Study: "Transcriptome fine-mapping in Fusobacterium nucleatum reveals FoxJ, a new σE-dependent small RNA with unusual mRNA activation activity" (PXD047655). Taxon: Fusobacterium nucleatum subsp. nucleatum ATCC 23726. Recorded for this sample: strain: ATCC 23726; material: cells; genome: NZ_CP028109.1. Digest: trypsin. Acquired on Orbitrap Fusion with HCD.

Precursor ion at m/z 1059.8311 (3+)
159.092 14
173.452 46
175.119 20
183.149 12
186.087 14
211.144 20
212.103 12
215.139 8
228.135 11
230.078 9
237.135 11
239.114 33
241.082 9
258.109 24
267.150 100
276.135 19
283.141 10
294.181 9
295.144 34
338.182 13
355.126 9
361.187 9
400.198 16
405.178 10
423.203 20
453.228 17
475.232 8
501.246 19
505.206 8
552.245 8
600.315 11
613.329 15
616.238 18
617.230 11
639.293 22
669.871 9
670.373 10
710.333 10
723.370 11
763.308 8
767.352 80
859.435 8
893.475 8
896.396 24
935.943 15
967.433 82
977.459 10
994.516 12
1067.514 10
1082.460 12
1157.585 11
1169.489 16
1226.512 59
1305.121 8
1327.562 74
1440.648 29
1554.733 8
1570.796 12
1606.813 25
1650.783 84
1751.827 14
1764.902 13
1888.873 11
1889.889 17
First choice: FFQENNFVYVHTPIITGSDAEGAGEMFR as its M+1 isotope
Posterior probability: 80%
Alternatives: other (20%)
Measured neutral mass: 3176.471 Da (M+1 peak)
Marked peaks:
159.092 14 unassigned
173.452 46 unassigned
175.119 20 y1
183.149 12 internal PI-28
186.087 14 internal GAG
211.144 20 internal PI
212.103 12 unassigned
215.139 8 internal IT
228.135 11 unassigned
230.078 9 unassigned
237.135 11 internal VH
239.114 33 internal HT
241.082 9 unassigned
258.109 24 internal QE
267.150 100 a2
276.135 19 internal FQ
283.141 10 unassigned
294.181 9 unassigned
295.144 34 b2
338.182 13 internal VHT
355.126 9 unassigned
361.187 9 internal NFV
400.198 16 internal YVH
405.178 10 internal FQE
423.203 20 b3
453.228 17 y3
475.232 8 internal NNFV
501.246 19 internal YVHT
505.206 8 internal ENNF
552.245 8 b4
600.315 11 unassigned
613.329 15 unassigned
616.238 18 unassigned
617.230 11 unassigned
639.293 22 y5
669.871 9 unassigned
670.373 10 unassigned
710.333 10 y6
723.370 11 unassigned
763.308 8 b6-17
767.352 80 y7
859.435 8 unassigned
893.475 8 unassigned
896.396 24 y8
935.943 15 y18-18^2
967.433 82 y9
977.459 10 unassigned
994.516 12 unassigned
1067.514 10 unassigned
1082.460 12 y10
1157.585 11 unassigned
1169.489 16 y11
1226.512 59 y12
1305.121 8 unassigned
1327.562 74 y13
1440.648 29 y14
1554.733 8 unassigned
1570.796 12 unassigned
1606.813 25 unassigned
1650.783 84 y16
1751.827 14 y17
1764.902 13 unassigned
1888.873 11 y18
1889.889 17 y18 isotope